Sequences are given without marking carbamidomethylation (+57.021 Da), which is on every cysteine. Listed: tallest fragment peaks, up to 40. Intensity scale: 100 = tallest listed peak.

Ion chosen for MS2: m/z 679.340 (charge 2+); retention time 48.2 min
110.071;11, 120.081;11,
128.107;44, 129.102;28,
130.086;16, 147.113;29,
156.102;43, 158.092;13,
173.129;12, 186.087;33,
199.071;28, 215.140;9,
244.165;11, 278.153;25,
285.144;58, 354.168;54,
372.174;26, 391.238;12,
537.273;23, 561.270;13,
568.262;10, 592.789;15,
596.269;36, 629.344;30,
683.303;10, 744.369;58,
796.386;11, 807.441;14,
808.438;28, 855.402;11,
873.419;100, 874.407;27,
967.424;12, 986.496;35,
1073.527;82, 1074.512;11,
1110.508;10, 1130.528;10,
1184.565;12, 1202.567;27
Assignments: y1+ (147.113); y2+ (278.153); y3+ (391.238); y5+ (629.344); y6+ (744.369); y7+ (873.419); y8+ (986.496); y9+ (1073.527); y9++ (537.273); y10+ (1202.567); b1+ (156.102); b2+ (285.144); b3+ (372.174); y1-H2O+ (129.102); y1-NH3+ (130.086); y7-H2O+ (855.402); y10-H2O+ (1184.565); y10-H2O++ (592.789); b3-H2O+ (354.168); a1+ (128.107); immonium H (110.071)
Putative peptide: (ac)-LESLEDTHIMK (99%)
Molecular formula: C58H96N14O21S; Explained intensity: 70%; Protein: Tribbles homolog 1 (TRIB1, Q96RU8); Neutral mass: 1356.665 Da

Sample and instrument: The sample was obtained from Homo sapiens. The proteins underwent trypsin digestion. For these spectra the fragmentation method was HCD.